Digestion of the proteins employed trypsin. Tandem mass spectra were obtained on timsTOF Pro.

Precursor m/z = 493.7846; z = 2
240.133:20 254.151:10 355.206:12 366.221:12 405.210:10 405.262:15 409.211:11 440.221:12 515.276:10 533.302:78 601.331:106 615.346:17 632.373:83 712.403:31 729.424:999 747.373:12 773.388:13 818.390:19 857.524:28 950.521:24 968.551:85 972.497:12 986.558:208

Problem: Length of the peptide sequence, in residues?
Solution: Its length is 8 residues.

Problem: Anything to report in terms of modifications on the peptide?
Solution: No modifications to list.

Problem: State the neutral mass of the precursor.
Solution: 985.555 Da, obtained as 2 × (m/z − 1.00728).

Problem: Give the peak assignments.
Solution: 240.133 b2-H2O; 533.302 y4; 615.346 y5-NH3; 632.373 y5; 712.403 y6-NH3; 729.424 y6; 857.524 y7; 986.558 precursor

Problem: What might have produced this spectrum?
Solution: EKPVETRK, 99%

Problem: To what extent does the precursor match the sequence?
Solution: The calculated m/z is 493.7851, so the error is -1.0 ppm.

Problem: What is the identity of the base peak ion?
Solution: Peak at m/z 729.424, assigned y6: the last 6 residues (PVETRK), charge 1+.